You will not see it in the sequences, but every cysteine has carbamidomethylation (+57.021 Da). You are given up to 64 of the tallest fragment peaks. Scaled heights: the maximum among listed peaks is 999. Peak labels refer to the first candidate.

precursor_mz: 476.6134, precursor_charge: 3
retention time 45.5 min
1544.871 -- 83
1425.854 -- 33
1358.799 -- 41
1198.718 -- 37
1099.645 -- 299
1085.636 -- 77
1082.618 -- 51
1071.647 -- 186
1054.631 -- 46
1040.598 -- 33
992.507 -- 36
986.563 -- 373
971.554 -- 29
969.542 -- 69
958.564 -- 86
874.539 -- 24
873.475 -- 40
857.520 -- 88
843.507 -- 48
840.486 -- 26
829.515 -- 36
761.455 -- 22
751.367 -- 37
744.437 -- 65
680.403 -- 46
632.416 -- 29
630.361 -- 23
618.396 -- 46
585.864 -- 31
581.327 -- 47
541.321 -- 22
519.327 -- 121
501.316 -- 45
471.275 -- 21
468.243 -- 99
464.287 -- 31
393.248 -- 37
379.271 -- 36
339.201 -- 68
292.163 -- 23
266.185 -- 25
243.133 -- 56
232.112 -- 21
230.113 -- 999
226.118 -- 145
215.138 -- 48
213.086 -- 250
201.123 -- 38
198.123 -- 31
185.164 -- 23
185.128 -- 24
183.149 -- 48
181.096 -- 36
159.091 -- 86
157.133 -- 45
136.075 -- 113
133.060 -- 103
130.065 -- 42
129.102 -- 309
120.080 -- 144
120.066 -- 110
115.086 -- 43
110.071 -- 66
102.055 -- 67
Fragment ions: 133.060 = y1 +N; 230.113 = y2 +P; 292.163 = b2 +KY; 519.327 = b4 +KV; 744.437 = b6 +PQ; 857.520 = b7 +L; 986.563 = b8 +E; 1099.645 = b9 +I; 1198.718 = b10 +V; 213.086 = y2-NH3; 501.316 = b4-H2O; 840.486 = b7-NH3; 969.542 = b8-NH3; 1082.618 = b9-NH3; 541.321 = b9-H2O²⁺; 958.564 = a8; 1071.647 = a9; 198.123 = internal PQ-CO; 215.138 = internal LE-CO; 226.118 = internal PQ; 243.133 = internal LE; 339.201 = internal PQL; 468.243 = internal PQLE; 581.327 = internal PQLEI; 102.055 = Imm-E; 136.075 = Imm-Y
Candidate sequences:
1) KYKVPQLEIVPN (confidence 99%)
Mods: none | Bond coverage: 8 of 11 | Observed mass: 1426.818 Da

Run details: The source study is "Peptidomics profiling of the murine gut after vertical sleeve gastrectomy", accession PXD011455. Sample species: Mus musculus. The study asks whether raised plasma GLP-1 and PYY after bariatric surgery come from changes in gut hormone production. Peptides were profiled in stomach, intestinal regions and pancreas of mice after vertical sleeve gastrectomy or sham surgery. Tissue homogenised in 6M guanidine HCl, proteins precipitated with 80% acetonitrile, HLB micro-elution SPE, reduction and alkylation; nano and normal flow LC-MS/MS on Ultimate 3000 with Q Exactive Plus, data-dependent acquisition, intact peptide search. Sample conditions: extract: 80% acetonitrile supernatant, HLB solid phase extraction, reduced and alkylated peptides. Proteolytic digestion was not part of the sample preparation.